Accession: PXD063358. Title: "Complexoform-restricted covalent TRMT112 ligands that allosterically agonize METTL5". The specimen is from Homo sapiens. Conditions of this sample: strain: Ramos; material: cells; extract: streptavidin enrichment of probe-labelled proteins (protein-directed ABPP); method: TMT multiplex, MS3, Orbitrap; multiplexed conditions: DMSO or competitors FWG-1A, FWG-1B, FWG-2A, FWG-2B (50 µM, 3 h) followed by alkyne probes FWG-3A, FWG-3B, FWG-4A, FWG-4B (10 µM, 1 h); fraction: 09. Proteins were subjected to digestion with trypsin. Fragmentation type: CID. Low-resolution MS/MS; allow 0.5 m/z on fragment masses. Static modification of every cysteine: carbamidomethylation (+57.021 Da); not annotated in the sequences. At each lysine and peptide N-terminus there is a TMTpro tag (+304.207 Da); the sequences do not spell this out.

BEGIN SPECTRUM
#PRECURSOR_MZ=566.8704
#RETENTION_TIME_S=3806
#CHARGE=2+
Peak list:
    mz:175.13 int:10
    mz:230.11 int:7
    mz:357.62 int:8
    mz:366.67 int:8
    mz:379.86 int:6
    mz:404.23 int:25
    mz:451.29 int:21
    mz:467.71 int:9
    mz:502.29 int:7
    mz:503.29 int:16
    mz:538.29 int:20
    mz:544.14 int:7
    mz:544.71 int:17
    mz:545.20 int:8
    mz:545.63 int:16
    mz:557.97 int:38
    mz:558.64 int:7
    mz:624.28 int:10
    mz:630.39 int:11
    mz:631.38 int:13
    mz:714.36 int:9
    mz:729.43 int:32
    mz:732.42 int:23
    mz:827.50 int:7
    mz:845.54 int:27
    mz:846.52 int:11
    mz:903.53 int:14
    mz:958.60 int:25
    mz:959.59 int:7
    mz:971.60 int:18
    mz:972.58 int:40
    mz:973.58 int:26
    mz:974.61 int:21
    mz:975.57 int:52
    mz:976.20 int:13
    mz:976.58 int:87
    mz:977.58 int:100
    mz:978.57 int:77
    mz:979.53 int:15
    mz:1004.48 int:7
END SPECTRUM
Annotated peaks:
m/z 175.13: y1 +R
m/z 502.29: y4 +TLL
m/z 630.39: y5 +Q
m/z 729.43: y6 +V
m/z 404.23: b1 +V
m/z 503.29: b2 +V
m/z 631.38: b3 +Q
m/z 732.42: b4 +T
m/z 845.54: b5 +L
m/z 958.60: b6 +L
m/z 714.36: b4-H2O
m/z 827.50: b5-H2O
m/z 557.97: precursor-H2O 2+
m/z 846.52: b5 isotope
m/z 959.59: b6 isotope
Candidate peptides:
1. VVQTLLR (0.99)
Elemental formula: C45[13C]7H94N12[15N]2O13 | Monoisotopic mass: 1131.7300 Da | Source protein: Protein Niban 3 (NIBAN3, Q86XR2) | Species: Homo sapiens | Residues the ladder does not order: none